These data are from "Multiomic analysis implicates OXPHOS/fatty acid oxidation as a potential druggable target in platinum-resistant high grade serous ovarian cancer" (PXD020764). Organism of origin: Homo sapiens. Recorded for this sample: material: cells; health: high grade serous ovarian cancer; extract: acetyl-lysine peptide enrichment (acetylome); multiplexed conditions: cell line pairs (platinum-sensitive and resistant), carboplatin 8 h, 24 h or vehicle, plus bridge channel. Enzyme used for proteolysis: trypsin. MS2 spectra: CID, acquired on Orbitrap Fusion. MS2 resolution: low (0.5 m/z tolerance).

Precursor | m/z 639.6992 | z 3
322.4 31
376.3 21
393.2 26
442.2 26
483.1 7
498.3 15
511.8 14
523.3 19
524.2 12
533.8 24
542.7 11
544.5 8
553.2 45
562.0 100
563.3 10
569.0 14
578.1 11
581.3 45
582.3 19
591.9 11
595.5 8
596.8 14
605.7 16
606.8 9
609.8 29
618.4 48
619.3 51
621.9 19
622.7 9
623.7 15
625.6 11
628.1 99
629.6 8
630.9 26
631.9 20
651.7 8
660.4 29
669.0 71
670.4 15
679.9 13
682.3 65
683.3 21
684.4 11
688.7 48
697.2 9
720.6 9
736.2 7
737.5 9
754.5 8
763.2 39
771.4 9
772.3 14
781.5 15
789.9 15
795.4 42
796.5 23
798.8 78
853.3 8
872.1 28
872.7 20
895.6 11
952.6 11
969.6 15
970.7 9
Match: (+229.16)-VIPELNGK(+42.01)LTGMAFR
P(correct): 99%
Alternatives: -
Formula: C84[13C]4H146N21[15N]O23S; Monoisotopic mass: 1916.0756 Da; Error: +0.1 ppm; Backbone bonds with an ion: 11 of 14; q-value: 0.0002; Protein match: Glyceraldehyde-3-phosphate dehydrogenase (GAPDH, P04406); Taxon: Homo sapiens; Order not shown by the fragments: V1-E4
Peak labels: 393.2: y3 | 524.2: y4 | 581.3: y5 | 682.3: y6 | 795.4: y7 | 483.1: y8++ | 511.8: y9++ | 569.0: y10++ | 625.6: y11++ | 781.5: b5 | 895.6: b6 | 952.6: b7 | 562.0: b8++ | 618.4: b9++ | 669.0: b10++ | 763.2: b12++ | 798.8: b13++ | 872.1: b14++ | 582.3: y5 iso1 | 683.3: y6 iso1 | 796.5: y7 iso1